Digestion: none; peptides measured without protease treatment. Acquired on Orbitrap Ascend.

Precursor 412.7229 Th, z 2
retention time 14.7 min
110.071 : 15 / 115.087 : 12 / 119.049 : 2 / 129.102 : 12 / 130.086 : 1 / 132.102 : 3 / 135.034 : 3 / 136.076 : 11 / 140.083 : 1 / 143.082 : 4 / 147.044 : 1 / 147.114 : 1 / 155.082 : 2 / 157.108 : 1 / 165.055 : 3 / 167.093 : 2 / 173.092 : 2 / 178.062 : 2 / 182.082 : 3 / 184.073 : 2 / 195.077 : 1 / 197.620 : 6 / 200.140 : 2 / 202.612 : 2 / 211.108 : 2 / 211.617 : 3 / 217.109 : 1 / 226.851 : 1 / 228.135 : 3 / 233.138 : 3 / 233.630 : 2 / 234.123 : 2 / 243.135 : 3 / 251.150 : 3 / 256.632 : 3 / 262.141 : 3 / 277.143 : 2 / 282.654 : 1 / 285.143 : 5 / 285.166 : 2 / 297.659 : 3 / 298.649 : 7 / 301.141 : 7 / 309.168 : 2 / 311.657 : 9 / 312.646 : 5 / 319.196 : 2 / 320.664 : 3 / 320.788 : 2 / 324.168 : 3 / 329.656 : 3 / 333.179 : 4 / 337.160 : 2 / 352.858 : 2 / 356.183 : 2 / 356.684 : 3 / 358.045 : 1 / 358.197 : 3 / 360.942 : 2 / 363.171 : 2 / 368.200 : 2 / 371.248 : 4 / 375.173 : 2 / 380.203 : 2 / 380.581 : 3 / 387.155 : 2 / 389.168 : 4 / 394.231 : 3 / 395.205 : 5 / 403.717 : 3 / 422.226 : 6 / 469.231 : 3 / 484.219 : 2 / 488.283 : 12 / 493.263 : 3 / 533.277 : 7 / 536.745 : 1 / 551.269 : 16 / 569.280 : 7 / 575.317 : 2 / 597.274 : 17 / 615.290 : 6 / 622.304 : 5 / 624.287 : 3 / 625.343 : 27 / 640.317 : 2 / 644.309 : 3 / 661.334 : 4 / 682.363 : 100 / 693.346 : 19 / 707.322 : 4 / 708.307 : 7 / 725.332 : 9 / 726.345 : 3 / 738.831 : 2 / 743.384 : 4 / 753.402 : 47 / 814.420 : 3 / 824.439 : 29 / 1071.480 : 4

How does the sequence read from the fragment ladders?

Since the precursor at m/z 412.7229 has charge 2+, its neutral mass is 823.431 Da.

The y series is read from the C-terminus and starts from water plus a proton (19.018):
y1 132.102: +113.084 = L/I
y? 488.283: +356.181 = a stretch that the mass alone does not identify
y? 625.343: +137.060 = H
y? 682.363: +57.020 = G
y? 753.402: +71.039 = A
Remainder from the last y ion to MH+: 71.04 = A

b series, read from the N-terminus, beginning at a proton (1.007):
b2 143.082: +142.075 = possibly A + A
b4 337.160: +194.078 = a gap consistent with G + H
b5 493.263: +156.103 = R
b7 693.346: +200.083 = a gap consistent with A + E
From the end of the b ladder to the whole peptide (MH+, less water): 113.08 = L/I

These steps get as far as AAGHR[200.083]L, leaving the gaps open. I and L are not distinguished.

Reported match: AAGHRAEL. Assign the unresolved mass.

The gap of 200.083 is AE, calculated 200.080.
Calculated mass 823.430 Da; observed 823.431 Da.

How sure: confident, 98%
Fragment ions: imm H at 110.071 | a2 at 115.087 | y1 at 132.102 | b2 at 143.082 | y2-18 at 243.135 | b6^2 at 282.654 | a4 at 309.168 | b4 at 337.160 | y7-18^2 at 368.200 | parent-18^2 at 403.717 | y4 at 488.283 | b5 at 493.263 | y5 at 625.343 | y6 at 682.363 | b7 at 693.346 | y7 at 753.402 | parent at 824.439
Further peaks fit a co-eluting peptide: RQHAKNRYY [z=3] - y1 at 182.082 | b2 at 285.166 | b3 at 422.226 | y4 at 615.290 | y5 at 743.384 | y6 at 814.420